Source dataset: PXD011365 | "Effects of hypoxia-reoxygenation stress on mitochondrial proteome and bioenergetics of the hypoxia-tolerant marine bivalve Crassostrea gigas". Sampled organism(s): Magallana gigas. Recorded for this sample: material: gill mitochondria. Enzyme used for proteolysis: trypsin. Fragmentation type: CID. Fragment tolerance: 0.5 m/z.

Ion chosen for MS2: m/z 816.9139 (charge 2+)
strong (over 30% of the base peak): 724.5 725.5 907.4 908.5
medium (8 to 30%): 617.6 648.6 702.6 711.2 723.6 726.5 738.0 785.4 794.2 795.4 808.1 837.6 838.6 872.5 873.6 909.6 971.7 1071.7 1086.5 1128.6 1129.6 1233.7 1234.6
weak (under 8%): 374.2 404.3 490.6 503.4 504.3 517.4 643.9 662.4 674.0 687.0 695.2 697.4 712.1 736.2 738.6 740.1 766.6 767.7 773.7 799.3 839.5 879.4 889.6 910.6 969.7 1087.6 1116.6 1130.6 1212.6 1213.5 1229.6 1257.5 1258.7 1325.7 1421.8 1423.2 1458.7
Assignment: SAAGLFDVSHMLQTR
Conf.: very high
Also possible: none
Mods: none; Formula: C70H113N21O22S; Monoisotopic mass: 1631.8090 Da; Error: +2.6 ppm; Matched intensity: 27%; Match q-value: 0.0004; Source protein: Aminomethyltransferase (A0A8W8M088); Position in protein: 72-86; Species: Magallana gigas; Neutral mass: 1631.813 Da; Residues whose order the peaks leave open: S1-A2, Q13-T14
Fragment annotation: 404.3 [y_3], 517.4 [y_4], 648.6 [y_5], 785.4 [y_6], 872.5 [y_7], 971.7 [y_8], 1086.5 [y_9], 1233.7 [y_10], 617.6 [y_10^2+], 674.0 [y_11^2+], 702.6 [y_12^2+], 738.0 [y_13^2+], 662.4 [b_7], 1116.6 [b_11], 1229.6 [b_12], 1458.7 [b_14], 808.1 [prec-H2O^2+], 873.6 [y_7 isotope], 1087.6 [y_9 isotope], 1234.6 [y_10 isotope]